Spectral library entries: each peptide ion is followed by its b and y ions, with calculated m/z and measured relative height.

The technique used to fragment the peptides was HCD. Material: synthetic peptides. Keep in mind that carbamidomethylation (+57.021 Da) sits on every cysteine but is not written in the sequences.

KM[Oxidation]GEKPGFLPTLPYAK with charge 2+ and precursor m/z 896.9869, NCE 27
[
147.113=51 y1
218.150=132 y2
276.138=65 b2
333.159=22 b3
381.213=48 y3
462.202=109 b4
478.266=999 y4
502.765=8 b9++
551.292=8 b10++
590.297=263 b5
591.350=87 y5
601.816=32 b11++
658.358=99 b12++
666.390=28 y12++
687.349=13 b6
692.398=19 y6
706.884=50 b13++
744.371=9 b7
759.422=67 y14++
788.416=78 b14++
789.451=350 y7
823.934=170 b15++
832.939=348 y15++
891.439=47 b8
902.535=87 y8
1004.523=154 b9
1049.603=25 y9
1106.625=52 y10
1202.624=33 b11
1203.677=771 y11
1315.708=312 b12
1331.772=104 y12
1460.815=10 y13
1517.836=94 y14
1575.824=20 b14
1646.861=13 b15
1664.872=9 y15
]

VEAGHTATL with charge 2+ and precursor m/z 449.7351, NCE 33
[
132.102=743 y1
229.118=999 b2
233.150=446 y2
247.622=17 b5++
298.145=67 b6++
300.155=30 b3
300.161=30 y6++
333.664=29 b7++
405.234=25 y4
494.236=186 b5
542.293=210 y5
595.283=166 b6
599.315=157 y6
666.321=195 b7
670.352=663 y7
767.368=110 b8
799.394=393 y8
]

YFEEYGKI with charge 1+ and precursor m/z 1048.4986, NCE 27
[
311.139=685 b2
317.218=552 y3
440.182=679 b3
480.282=805 y4
569.224=999 b4
609.324=457 y5
732.288=361 b5
738.367=516 y6
789.309=355 b6
917.404=354 b7
]

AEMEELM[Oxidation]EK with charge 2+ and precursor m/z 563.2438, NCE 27
[
147.113=92 y1
201.087=987 b2
276.155=62 y2
332.127=95 b3
397.684=12 y6++
423.191=174 y3
461.170=55 b4
463.204=500 y7++
527.725=27 y8++
536.275=243 y4
590.213=25 b5
665.317=460 y5
703.297=12 b6
794.360=618 y6
925.401=999 y7
1054.443=26 y8
]

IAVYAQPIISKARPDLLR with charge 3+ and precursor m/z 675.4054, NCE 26
[
175.119=48 y1
185.128=342 b2
284.197=191 b3
288.203=7 y2
401.287=53 y3
447.260=41 b4
484.804=8 y8++
518.297=41 b5
528.320=17 y9++
584.862=16 y10++
613.367=9 y5
641.404=17 y11++
646.356=43 b6
689.930=807 y12++
753.959=440 y13++
754.951=72 b14++
789.478=778 y14++
871.010=999 y15++
920.544=443 y16++
956.062=169 y17++
]

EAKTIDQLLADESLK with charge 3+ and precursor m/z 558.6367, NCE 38
[
147.113=176 y1
201.087=15 b2
260.197=173 y2
272.160=8 b5++
329.182=51 b3
347.229=282 y3
388.213=9 y7++
393.703=9 b7++
430.230=51 b4
450.245=10 b8++
476.271=286 y4
543.314=63 b5
591.298=345 y5
658.341=135 b6
662.336=999 y6
664.341=21 b12++
775.420=598 y7
786.399=187 b7
888.504=98 y8
899.483=63 b8
1016.562=5 y9
]